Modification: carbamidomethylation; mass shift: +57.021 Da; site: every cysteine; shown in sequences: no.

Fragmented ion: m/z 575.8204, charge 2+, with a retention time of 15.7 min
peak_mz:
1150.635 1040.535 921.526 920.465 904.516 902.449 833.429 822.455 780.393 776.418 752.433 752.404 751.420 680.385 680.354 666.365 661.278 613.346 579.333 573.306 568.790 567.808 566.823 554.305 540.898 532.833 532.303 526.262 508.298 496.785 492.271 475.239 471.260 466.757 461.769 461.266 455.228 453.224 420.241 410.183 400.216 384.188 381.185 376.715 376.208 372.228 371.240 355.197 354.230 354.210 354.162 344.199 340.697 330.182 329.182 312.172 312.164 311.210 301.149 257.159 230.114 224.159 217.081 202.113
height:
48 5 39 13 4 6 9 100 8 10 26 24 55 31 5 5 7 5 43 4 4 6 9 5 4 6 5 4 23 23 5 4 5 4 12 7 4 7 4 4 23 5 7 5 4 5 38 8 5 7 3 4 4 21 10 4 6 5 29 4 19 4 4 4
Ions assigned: 371.240 is y3 | 508.298 is y4 | 579.333 is y5 | 680.385 is y6 | 340.697 is y6²⁺ | 751.420 is y7 | 376.208 is y7²⁺ | 822.455 is y8 | 921.526 is y9 | 461.266 is y9²⁺ | 496.785 is y10²⁺ | 532.303 is y11²⁺ | 230.114 is b3 | 329.182 is b4 | 400.216 is b5 | 471.260 is b6 | 780.393 is b9 | 257.159 is y2-NH3 | 354.210 is y3-NH3 | 752.404 is a9 | 1150.635 is p | 381.185 is int. ATAH
First choice: SAAVAATAHPVR
Probability correct: 99%
Monoisotopic mass: 1149.6255 Da | Mass error: +0.7 ppm | Matched intensity: 64% | Backbone bonds with an ion: 9 of 11 | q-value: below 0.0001 | Species: Caulobacter vibrioides | Order not shown by the fragments: P10-R12

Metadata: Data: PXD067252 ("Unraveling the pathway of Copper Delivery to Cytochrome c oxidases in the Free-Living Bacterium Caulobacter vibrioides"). Organism of origin: Caulobacter vibrioides NA1000. Protein cleavage by trypsin. The mass spectrometer used for acquisition was timsTOF Pro.